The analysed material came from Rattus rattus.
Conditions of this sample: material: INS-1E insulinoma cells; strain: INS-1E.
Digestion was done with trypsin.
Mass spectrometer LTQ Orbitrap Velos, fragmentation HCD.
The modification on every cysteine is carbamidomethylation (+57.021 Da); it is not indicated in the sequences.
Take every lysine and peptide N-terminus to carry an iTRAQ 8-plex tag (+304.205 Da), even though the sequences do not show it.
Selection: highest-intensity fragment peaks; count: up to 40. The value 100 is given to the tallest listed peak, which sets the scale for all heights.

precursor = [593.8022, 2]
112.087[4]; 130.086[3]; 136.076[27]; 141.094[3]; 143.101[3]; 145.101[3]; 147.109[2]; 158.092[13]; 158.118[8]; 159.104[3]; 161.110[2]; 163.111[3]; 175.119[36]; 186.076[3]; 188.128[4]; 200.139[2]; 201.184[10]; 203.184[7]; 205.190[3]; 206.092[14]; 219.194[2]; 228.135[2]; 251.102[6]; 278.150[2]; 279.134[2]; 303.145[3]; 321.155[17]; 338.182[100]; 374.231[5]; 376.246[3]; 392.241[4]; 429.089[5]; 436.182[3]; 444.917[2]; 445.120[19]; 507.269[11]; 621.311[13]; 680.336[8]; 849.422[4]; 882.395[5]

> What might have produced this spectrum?
SDNLDYR
Posterior probability: 99%

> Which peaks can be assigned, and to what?
112.09: imm R-NH3, 136.08: imm Y, 158.09: y1-NH3, 175.12: y1, 200.14: internal-NL-CO, 228.14: internal-NL, 321.16: y2-NH3, 338.18: y2, 392.24: b1, 436.18: y3-NH3, 507.27: b2, 621.31: b3, 680.34: y5, 849.42: b5

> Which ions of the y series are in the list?
y1, y2 and y5.

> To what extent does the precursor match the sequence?
The computed m/z is 593.8039; the error is therefore -2.9 ppm.